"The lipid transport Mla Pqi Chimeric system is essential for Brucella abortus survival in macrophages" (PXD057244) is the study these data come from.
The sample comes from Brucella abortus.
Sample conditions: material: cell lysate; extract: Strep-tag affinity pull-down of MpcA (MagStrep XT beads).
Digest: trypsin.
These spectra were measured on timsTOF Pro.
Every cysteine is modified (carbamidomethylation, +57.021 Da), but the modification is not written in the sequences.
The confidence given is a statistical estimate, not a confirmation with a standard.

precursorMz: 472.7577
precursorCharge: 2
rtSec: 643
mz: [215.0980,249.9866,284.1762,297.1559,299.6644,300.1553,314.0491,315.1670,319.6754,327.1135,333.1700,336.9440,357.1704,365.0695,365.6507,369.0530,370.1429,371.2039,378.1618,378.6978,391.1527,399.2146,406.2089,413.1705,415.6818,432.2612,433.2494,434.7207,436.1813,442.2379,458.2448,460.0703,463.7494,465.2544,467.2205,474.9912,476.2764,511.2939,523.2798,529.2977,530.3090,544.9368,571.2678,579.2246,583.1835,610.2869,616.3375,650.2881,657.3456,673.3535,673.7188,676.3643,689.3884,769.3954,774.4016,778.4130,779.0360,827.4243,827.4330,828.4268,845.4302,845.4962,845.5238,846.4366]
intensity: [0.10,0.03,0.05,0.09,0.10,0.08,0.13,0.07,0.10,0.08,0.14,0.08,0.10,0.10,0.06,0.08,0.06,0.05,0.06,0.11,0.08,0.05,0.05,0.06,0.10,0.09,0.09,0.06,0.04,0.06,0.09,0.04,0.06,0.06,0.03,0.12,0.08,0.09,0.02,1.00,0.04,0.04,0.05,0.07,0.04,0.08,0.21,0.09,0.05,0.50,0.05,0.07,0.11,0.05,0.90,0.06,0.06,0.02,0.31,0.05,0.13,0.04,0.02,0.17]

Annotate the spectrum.
m/z 529.2977: y5+
m/z 774.4016: y8+
m/z 673.3535: y7+
m/z 616.3375: y6+
m/z 845.4302: y9+
m/z 378.6978: y8-H2O++
m/z 299.6644: y6-H2O++
m/z 511.2939: y5-H2O+
m/z 300.1553: y6-NH3++
m/z 315.1670: y3-H2O+
m/z 463.7494: precursor-H2O++
m/z 827.4243: y9-H2O+

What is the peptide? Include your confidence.
VATGSPVEGK
Conf.: 99%

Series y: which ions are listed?
y5, y6, y7, y8 and y9.

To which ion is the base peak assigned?
Identity of m/z 529.2977: y5+ - the last 5 residues (PVEGK), charge 1+.

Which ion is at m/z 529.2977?
m/z 529.2977 is assigned as y5+, that is, the last 5 residues (PVEGK), charge 1+.

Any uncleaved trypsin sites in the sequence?
Missed sites: 0.